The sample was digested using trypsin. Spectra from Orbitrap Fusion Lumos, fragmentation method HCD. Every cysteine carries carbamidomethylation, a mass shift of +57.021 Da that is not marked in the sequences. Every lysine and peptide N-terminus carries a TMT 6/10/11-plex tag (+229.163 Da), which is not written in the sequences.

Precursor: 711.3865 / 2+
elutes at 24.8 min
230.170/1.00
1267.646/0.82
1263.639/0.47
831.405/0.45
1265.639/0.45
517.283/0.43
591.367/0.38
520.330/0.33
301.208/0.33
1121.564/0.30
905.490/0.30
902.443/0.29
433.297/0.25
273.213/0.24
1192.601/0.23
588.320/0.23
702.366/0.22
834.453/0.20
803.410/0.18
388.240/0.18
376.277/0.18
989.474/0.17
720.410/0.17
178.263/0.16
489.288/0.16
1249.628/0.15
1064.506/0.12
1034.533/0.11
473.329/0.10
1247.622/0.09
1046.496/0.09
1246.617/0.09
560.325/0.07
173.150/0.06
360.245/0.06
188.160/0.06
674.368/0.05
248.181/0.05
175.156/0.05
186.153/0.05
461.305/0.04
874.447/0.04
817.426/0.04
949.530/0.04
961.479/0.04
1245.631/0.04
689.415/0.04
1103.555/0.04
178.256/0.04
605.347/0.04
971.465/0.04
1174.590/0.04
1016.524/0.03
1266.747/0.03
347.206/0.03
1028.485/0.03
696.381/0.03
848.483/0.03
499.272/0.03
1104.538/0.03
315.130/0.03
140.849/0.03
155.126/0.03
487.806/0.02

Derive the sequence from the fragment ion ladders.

Precursor at m/z 711.3865 and 2+, hence neutral mass 1420.758 Da.

y ladder as read from the C-terminus, with water plus a proton (19.018) as the base:
y1 376.277: +357.259 = K(+229.16)
y2 433.297: +57.020 = G
y3 520.330: +87.033 = S
y4 591.367: +71.037 = A
y5 720.410: +129.043 = E
y6 834.453: +114.043 = N
y7 905.490: +71.037 = A
y8 1034.533: +129.043 = E
y9 1121.564: +87.031 = S
Beyond the last y ion, up to the whole peptide (MH+): 300.20 = A with the terminal +229.16

b ladder, starting at 1.007 for a proton, read from the N-terminus:
b1 301.208: +300.201 = A with the terminal +229.16
b2 388.240: +87.032 = S
b3 517.283: +129.043 = E
b4 588.320: +71.037 = A
b5 702.366: +114.046 = N
b6 831.405: +129.039 = E
b7 902.443: +71.038 = A
b8 989.474: +87.031 = S
b9 1046.496: +57.022 = G
Subtracting water and the last b ion from MH+: 357.26 = K(+229.16)

Peptide matched to the spectrum: ASEANEASGK, computed mass 1420.756 Da.

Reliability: high, 99%
Interpreted peaks: {"tag ion": 230.170, "b6": 831.405, "b3": 517.283, "y4": 591.367, "y3": 520.330, "b1": 301.208, "y9": 1121.564, "y7": 905.490, "b7": 902.443, "y2": 433.297, "a1": 273.213, "b4": 588.320, "b5": 702.366, "y6": 834.453, "a6": 803.410, "b2": 388.240, "y1": 376.277, "b8": 989.474, "y5": 720.410, "a3": 489.288, "y8": 1034.533, "b9": 1046.496, "a4": 560.325, "a2": 360.245, "a5": 674.368, "a7": 874.447, "y6-NH3": 817.426, "a8": 961.479, "y9-H2O": 1103.555, "b8-H2O": 971.465, "y8-H2O": 1016.524, "b9-H2O": 1028.485, "b3-H2O": 499.272, "y9-NH3": 1104.538, "internal EAN": 315.130}